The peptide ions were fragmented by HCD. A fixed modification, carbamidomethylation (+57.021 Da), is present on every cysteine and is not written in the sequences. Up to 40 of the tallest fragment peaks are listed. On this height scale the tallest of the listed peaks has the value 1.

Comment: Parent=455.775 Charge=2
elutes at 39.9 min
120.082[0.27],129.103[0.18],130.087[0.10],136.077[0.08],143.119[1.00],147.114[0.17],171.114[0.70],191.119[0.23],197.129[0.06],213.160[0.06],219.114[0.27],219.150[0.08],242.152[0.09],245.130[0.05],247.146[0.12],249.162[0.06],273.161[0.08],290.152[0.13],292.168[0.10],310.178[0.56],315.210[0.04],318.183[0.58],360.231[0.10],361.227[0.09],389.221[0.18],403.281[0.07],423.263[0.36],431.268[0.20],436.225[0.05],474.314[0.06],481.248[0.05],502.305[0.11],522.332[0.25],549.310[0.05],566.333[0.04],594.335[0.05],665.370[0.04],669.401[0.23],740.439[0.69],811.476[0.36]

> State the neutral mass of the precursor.
That works out to 909.535 Da: (m/z − 1.00728) × 2.

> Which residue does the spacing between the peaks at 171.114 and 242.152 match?
That is a gap of 71.038, so it matches alanine (A) (residue mass 71.037).

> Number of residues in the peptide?
8 amino acid residues.

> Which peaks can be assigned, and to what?
  147.114 y1
  310.178 y2
  423.263 y3
  522.332 y4
  669.401 y5
  740.439 y6
  811.476 y7
  171.114 b2
  242.152 b3
  389.221 b4
  129.103 y1-H2O
  130.087 y1-NH3
  292.168 y2-H2O
  143.119 a2
  361.227 a4
  191.119 internal-AF-CO
  213.160 internal-VL
  219.114 internal-AF
  219.150 internal-FV-CO
  247.146 internal-FV
  290.152 internal-AAF
  318.183 internal-AFV
  360.231 internal-FVL
  431.268 internal-AFVL
  120.082 imm F
  136.077 imm Y

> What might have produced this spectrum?
VAAFVLYK
Posterior probability: 0.99

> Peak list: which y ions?
y1, y2, y3, y4, y5, y6 and y7.